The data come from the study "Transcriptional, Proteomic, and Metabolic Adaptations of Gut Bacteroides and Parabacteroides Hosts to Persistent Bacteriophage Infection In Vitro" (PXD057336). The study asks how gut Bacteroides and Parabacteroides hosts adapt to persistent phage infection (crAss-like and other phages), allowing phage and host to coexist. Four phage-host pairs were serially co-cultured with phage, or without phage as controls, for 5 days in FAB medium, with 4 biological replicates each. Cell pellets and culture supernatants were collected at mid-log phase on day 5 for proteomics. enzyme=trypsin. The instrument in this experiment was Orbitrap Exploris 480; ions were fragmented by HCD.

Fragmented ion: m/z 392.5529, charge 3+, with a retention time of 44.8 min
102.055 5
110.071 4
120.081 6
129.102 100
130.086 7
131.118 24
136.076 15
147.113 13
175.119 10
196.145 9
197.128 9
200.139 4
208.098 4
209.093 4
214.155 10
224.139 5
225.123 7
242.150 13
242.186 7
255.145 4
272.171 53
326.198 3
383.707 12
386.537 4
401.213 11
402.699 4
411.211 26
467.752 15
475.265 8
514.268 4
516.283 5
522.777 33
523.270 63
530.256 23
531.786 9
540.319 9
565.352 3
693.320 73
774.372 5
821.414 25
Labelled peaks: 175.119 = y1 +R, 272.171 = y2 +P, 401.213 = y3 +E, 530.256 = y4 +E, 693.320 = y5 +Y, 821.414 = y6 +K, 411.211 = y6^2, 467.752 = y7^2 +I, 531.786 = y8^2 +Q, 242.150 = b2 +LQ, 255.145 = y2-17, 402.699 = y6-17^2, 522.777 = y8-18^2, 523.270 = y8-17^2, 224.139 = b2-18, 225.123 = b2-17, 214.155 = a2, 242.186 = internal IK, 102.055 = immonium E, 136.076 = immonium Y
Sequences that fit:
* LQIKYEEPR: 99%
Share of listed intensity explained: 63% | Cleavages seen: 8 of 8 | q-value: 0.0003 | Observed mass: 1174.637 Da